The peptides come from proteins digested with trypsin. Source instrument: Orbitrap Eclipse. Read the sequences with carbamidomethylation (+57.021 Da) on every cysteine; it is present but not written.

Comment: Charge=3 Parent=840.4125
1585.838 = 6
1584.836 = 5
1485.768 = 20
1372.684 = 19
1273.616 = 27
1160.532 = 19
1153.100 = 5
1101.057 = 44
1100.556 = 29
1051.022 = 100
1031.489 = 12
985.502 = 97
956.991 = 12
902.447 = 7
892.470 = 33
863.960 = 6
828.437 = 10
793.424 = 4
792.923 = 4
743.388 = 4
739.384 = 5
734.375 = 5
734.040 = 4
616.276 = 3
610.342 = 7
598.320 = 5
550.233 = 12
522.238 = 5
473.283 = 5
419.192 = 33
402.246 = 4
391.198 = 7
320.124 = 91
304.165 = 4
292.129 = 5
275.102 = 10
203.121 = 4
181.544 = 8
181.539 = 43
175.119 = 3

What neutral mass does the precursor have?
Result 2518.216 Da; calc: (m/z − 1.00728) × 3.

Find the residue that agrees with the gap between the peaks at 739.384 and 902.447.
A difference of 163.063 is observed; it matches tyrosine (Y), residue mass 163.063.

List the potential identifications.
{"DGFVMGEGAAVLVLEEYEHAVQR": "99%"}

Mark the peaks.
175.119 y1
402.246 y3
473.283 y4
610.342 y5
739.384 y6
902.447 y7
1031.489 y8
1160.532 y9
1273.616 y10
1372.684 y11
1485.768 y12
743.388 y12++
1584.836 y13
792.923 y13++
828.437 y14++
863.960 y15++
892.470 y16++
956.991 y17++
985.502 y18++
1051.022 y19++
1100.556 y20++
734.040 y20+++
320.124 b3
419.192 b4
550.233 b5
292.129 a3
391.198 a4
522.238 a5
304.165 internal GFV
734.375 y20+++ isotope
793.424 y13++ isotope
1101.057 y20++ isotope
1585.838 y13 isotope